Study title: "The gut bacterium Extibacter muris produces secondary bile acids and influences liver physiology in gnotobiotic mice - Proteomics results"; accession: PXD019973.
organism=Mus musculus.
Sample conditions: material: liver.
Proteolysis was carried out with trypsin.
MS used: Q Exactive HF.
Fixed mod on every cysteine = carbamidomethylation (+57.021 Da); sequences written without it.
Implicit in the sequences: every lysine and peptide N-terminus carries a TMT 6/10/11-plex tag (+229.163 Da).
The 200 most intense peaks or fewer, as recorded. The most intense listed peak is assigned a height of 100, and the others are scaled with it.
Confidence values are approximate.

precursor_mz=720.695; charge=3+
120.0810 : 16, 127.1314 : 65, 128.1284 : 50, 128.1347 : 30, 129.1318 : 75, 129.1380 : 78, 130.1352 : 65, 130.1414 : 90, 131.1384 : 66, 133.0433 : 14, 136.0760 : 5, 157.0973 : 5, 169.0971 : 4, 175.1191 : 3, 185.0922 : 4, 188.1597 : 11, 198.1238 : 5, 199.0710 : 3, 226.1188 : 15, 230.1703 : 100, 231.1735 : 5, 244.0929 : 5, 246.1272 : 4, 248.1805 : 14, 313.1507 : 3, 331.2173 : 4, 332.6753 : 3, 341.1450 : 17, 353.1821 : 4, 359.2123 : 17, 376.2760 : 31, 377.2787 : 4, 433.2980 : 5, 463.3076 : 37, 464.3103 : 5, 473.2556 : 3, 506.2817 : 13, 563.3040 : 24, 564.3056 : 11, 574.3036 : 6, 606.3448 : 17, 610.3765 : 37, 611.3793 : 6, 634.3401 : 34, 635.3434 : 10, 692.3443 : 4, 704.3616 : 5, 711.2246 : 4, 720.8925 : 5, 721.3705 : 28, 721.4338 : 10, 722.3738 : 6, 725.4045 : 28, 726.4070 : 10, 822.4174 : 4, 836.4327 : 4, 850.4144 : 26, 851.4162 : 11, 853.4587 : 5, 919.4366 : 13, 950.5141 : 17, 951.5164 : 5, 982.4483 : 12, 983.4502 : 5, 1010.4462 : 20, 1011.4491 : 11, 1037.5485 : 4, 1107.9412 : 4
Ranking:
- EFGASECISPQDFSK [very strong, 99%]
Chemical formula: C89[13C]8H148N20[15N]2O31S
Intensity explained: 89%
Annotated peaks: 120.08 [F immonium] | 127.13 [tag reporter] | 128.13 [tag reporter] | 128.13 [tag reporter] | 129.13 [tag reporter] | 129.14 [tag reporter] | 130.14 [tag reporter] | 130.14 [tag reporter] | 131.14 [tag reporter] | 133.04 [C(cam) immonium] | 157.10 [int(SP-CO)] | 185.09 [int(SP)] | 198.12 [int(PQ-CO)] | 226.12 [int(PQ)] | 230.17 [tag ion] | 231.17 [tag ion isotope] | 244.09 [int(QD)] | 313.15 [int(SPQ)] | 331.22 [a1] | 341.15 [int(PQD)] | 359.21 [b1] | 376.28 [y1] | 377.28 [y1 isotope] | 463.31 [y2] | 464.31 [y2 isotope] | 506.28 [b2] | 563.30 [b3] | 564.31 [b3 isotope] | 606.34 [a4] | 610.38 [y3] | 611.38 [y3 isotope] | 634.34 [b4] | 635.34 [b4 isotope] | 725.40 [y4] | 726.41 [y4 isotope] | 822.42 [a6] | 836.43 [y5-NH3] | 850.41 [b6] | 851.42 [b6 isotope] | 853.46 [y5] | 950.51 [y6] | 951.52 [y6 isotope] | 982.45 [a7] | 983.45 [a7 isotope] | 1010.45 [b7] | 1011.45 [b7 isotope] | 1037.55 [y7]